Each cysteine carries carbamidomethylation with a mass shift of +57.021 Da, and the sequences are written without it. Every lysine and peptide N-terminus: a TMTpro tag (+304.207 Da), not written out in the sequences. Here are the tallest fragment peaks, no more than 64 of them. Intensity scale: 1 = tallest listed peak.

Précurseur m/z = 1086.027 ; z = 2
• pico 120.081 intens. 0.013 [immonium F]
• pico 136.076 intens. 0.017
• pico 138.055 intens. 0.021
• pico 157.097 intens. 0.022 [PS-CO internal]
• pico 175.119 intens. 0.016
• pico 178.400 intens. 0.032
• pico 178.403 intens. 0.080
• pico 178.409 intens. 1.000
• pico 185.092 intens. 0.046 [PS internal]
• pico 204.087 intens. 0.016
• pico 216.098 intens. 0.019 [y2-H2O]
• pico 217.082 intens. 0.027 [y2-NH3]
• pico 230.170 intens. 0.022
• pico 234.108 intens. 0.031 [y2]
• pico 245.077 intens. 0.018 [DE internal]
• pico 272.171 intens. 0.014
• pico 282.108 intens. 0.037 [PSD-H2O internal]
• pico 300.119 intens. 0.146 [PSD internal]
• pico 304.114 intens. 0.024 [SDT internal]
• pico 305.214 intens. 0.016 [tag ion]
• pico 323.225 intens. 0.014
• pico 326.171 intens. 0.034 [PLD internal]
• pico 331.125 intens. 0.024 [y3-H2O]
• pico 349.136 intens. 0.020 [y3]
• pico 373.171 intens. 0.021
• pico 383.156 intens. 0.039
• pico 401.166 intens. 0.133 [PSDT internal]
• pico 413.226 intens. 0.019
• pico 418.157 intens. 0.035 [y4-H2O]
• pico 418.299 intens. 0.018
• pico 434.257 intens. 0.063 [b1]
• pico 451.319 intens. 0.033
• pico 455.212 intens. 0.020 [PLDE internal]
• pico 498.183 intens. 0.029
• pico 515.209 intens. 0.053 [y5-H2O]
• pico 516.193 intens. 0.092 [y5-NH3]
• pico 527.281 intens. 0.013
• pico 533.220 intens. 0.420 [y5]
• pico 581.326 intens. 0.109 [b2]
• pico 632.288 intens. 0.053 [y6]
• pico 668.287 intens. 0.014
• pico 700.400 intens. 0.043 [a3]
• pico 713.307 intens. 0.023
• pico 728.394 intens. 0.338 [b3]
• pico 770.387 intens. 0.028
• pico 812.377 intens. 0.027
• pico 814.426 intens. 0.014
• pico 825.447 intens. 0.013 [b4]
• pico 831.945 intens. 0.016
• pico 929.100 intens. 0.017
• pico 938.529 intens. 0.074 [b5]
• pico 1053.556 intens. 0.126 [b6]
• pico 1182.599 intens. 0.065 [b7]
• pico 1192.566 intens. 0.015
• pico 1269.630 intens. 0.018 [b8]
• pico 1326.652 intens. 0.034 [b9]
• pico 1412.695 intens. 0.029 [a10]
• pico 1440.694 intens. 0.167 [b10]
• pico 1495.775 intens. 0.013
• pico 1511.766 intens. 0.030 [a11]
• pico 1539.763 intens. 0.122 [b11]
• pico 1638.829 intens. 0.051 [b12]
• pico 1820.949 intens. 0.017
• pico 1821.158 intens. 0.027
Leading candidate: EFFPLDESGNVVPSDTN (99%)
Elemental formula: C90[13C]7H144N20[15N]2O34
Monoisotopic mass: 2170.0391 Da
Share of listed intensity explained: 61%
Backbone bonds with an ion: 14 of 16
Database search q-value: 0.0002
Protein: Aldo-keto reductase family 1 member B1 (AKR1B1, P15121)
Species: Homo sapiens
Precursor neutral mass: 2170.039 Da
Specificity: one end was not made by the enzyme
Order not shown by the fragments: P13-S14, T16-N17

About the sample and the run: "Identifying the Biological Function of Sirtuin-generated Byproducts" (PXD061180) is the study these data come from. The biological material was derived from Homo sapiens. For digestion, trypsin was used. Peptides were fragmented with HCD and the spectra were recorded on Orbitrap Fusion Lumos.